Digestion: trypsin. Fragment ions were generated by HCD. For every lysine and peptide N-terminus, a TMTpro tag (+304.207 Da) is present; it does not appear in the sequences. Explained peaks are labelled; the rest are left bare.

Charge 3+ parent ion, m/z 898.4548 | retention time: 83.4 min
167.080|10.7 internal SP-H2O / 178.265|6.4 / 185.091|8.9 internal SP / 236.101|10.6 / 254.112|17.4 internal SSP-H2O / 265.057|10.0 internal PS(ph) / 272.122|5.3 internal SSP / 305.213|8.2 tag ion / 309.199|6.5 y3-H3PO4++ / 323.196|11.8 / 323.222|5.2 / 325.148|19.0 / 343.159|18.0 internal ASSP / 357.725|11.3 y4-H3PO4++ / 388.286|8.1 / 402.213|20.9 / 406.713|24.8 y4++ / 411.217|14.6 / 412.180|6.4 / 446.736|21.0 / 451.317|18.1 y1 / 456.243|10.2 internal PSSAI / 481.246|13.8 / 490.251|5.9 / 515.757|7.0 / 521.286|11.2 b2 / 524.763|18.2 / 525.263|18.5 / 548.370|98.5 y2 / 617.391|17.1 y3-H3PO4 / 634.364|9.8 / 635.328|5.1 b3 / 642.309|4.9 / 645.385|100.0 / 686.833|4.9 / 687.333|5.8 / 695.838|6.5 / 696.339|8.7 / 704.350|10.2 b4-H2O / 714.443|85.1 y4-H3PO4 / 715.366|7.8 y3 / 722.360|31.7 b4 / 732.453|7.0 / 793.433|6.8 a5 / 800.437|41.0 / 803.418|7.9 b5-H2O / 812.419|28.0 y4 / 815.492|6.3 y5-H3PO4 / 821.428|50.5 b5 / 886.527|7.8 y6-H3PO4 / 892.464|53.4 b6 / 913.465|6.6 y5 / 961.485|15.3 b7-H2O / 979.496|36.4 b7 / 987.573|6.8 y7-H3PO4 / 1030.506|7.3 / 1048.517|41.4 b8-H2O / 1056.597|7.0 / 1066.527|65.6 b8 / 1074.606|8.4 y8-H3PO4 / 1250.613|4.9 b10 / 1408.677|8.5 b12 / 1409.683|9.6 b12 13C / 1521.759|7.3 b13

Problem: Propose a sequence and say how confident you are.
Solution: TDNSVASSPSSAISTATPS(ph)PK (secure, 99%)

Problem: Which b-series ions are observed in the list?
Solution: b2, b3, b4, b5, b6, b7, b8, b10, b12 and b13.